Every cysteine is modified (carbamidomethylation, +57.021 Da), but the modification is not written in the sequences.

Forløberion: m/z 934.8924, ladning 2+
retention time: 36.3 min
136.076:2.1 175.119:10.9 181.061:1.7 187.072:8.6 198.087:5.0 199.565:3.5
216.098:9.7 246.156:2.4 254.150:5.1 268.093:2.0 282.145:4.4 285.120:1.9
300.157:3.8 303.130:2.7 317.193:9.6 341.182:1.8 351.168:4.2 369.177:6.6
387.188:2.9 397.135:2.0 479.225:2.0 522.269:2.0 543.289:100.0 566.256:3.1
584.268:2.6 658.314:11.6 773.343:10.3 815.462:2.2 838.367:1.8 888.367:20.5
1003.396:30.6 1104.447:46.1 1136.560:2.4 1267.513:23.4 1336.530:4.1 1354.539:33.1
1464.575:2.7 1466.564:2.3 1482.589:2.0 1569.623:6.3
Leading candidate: EGLSQSYTN[+0.9840]DDDPEAAR
Confidence: 99%
PTMs: deamidation on N9 | Molecular formula: C75H113N21O35 | Calculated monoisotopic mass: 1867.7708 Da | Bond coverage: 14 of 16 | From protein: Stress-induced-phosphoprotein 1 (G4VPU9) | Residues: 247-263 | Observed mass: 1867.770 Da | Stretches of unproven order: E1-G2, P13-E14
Labelled peaks: 136.076 (Imm-Y) | 175.119 (y1) | 187.072 (b2) | 198.087 (int. SQ-H2O) | 216.098 (int. SQ) | 246.156 (y2) | 282.145 (b3-H2O) | 285.120 (int. SQS-H2O) | 300.157 (b3) | 303.130 (int. SQS) | 317.193 (y3) | 369.177 (b4-H2O) | 387.188 (b4) | 543.289 (y5) | 584.268 (b6-H2O) | 658.314 (y6) | 773.343 (y7) | 888.367 (y8) | 1003.396 (y9) | 1104.447 (y10) | 1267.513 (y11) | 1336.530 (y12-H2O) | 1354.539 (y12) | 1464.575 (y13-H2O) | 1482.589 (y13) | 1569.623 (y14)

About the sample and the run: The biological material was derived from Schistosoma mansoni. Experimental condition: material: esophageal fragment; time: adult, 45 days after mouse infection. Digestion was done with trypsin.